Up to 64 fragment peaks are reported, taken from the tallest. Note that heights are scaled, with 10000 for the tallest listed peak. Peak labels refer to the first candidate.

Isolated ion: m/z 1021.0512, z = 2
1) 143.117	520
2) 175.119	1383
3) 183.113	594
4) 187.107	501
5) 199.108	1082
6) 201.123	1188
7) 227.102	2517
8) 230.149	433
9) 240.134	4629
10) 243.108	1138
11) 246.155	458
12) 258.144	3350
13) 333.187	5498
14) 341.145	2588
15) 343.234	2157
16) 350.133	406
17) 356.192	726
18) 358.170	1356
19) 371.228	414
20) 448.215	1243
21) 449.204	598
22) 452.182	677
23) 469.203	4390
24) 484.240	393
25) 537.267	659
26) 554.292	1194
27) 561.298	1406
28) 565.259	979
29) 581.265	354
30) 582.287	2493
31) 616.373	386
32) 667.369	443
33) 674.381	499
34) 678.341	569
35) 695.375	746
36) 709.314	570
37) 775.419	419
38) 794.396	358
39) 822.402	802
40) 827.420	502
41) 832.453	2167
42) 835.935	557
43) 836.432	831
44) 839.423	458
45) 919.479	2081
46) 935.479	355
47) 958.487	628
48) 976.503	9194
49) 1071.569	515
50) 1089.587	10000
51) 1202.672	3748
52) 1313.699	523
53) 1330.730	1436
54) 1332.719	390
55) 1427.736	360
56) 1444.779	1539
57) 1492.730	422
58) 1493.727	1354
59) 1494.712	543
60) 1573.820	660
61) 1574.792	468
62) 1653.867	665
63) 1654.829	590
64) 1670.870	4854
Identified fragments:
ion	m/z
y1 +R	175.119
y2 +A	246.155
y3 +S	333.187
y4 +D	448.215
y5 +L	561.298
y6 +I	674.381
y8 +GT	832.453
y9 +S	919.479
y10 +G	976.503
y11 +L	1089.587
y12 +I	1202.672
y13 +Q	1330.730
y14 +N	1444.779
y15 +E	1573.820
y16 +P	1670.870
y16 2+	835.935
b2 +IS	201.123
b3 +G	258.144
b4 +L	371.228
b8	839.423
y10-H2O	958.487
y11-H2O	1071.569
y13-NH3	1313.699
y14-NH3	1427.736
y16-NH3 2+	827.420
b2-H2O	183.113
b3-H2O	240.134
b8-NH3	822.402
b9-NH3	935.479
a3	230.149
a4	343.234
internal-PE-CO	199.108
internal-PE	227.102
internal-NQ	243.108
internal-PEN	341.145
internal-NQI	356.192
internal-PENQ	469.203
internal-PENQI	582.287
internal-PENQIL	695.375
y16 2+ iso1	836.432
Suggested sequence: ISGLPENQILGSGTILDSAR
Reliability: firm
Modified residues: none
Theoretical neutral mass: 2040.0851 Da
Precursor mass error: +1.3 ppm
Intensity explained: 84%
Bond coverage: 17 of 19
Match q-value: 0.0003
Observed mass: 2040.088 Da

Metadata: Sample conditions: organism: human gut metagenome; material: feces. enzyme=trypsin. Measured on Q Exactive HF.